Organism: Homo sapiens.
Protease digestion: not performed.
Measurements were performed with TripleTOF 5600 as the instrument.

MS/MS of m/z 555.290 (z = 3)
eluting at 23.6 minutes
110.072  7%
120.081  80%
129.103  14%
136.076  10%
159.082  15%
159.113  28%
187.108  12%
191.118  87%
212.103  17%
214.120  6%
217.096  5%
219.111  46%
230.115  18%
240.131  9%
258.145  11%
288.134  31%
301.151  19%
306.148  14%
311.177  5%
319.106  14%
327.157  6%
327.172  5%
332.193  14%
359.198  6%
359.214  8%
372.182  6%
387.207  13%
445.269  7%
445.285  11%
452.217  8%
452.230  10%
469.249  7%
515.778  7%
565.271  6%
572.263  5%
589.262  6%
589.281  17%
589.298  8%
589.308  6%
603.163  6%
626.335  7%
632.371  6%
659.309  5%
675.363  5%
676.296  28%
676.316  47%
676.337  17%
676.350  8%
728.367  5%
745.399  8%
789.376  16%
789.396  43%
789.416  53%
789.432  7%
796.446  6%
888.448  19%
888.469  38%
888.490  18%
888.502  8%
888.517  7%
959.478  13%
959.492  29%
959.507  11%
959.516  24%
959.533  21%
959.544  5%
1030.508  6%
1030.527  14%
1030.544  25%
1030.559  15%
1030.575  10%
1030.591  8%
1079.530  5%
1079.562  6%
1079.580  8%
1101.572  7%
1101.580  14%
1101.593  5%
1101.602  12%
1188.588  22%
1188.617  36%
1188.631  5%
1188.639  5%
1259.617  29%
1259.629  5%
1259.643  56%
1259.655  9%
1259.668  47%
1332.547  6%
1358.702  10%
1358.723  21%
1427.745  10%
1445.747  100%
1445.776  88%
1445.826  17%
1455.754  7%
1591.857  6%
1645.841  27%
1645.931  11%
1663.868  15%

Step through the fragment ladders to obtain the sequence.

At charge 3+, a precursor m/z of 555.290 gives a neutral mass of 1662.848 Da.

y ions in order from the C-terminus, measured from water plus a proton (19.018):
y(n) 452.230: +433.212 = an unassigned stretch
y(n) 589.281: +137.051 = H
y(n) 676.316: +87.035 = S
y(n) 789.396: +113.080 = L/I
y(n) 888.469: +99.073 = V
y(n) 959.507: +71.038 = A
y(n) 1030.544: +71.037 = A
y(n) 1101.580: +71.036 = A
y(n) 1188.617: +87.037 = S
y(n) 1259.655: +71.038 = A
y(n) 1358.723: +99.068 = V
y(n) 1445.747: +87.024 = S
Between the last y ion and the whole peptide (MH+): 218.11 = a gap, perhaps A + F

The b series goes from the N-terminus, and its starting value is a proton (1.007):
b2 219.111: +218.104 = a gap, perhaps A + F
b3 306.148: +87.037 = S

Reading, N- to C-terminus: <218.104>SVASAAAVLSH<433.212> (unresolved stretches are given as masses). Any L could be I.

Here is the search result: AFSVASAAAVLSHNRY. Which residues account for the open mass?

218.104 Da is AF, whose residues add up to 218.106.
433.212 Da is NRY, whose residues add up to 433.207.
Calculated mass 1662.848 Da; observed 1662.848 Da.

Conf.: 0.99
Fragment annotation: [(1445.747, "y14"), (191.118, "a2"), (120.081, "F immonium"), (676.316, "y5"), (219.111, "b2"), (789.396, "y6"), (888.469, "y7"), (1188.617, "y11"), (288.134, "b3-H2O"), (1030.544, "y9"), (1358.723, "y13"), (301.151, "internal ASAA"), (230.115, "internal ASA"), (589.281, "y4"), (212.103, "internal ASA-H2O"), (306.148, "b3"), (1101.580, "y10"), (387.207, "b4-H2O"), (959.507, "y8"), (258.145, "internal SVA"), (452.230, "y3"), (1427.745, "y14-H2O"), (136.076, "Y immonium"), (1259.655, "y12"), (515.778, "y9(2+)"), (110.072, "H immonium"), (214.120, "internal AAA"), (572.263, "y4-NH3")]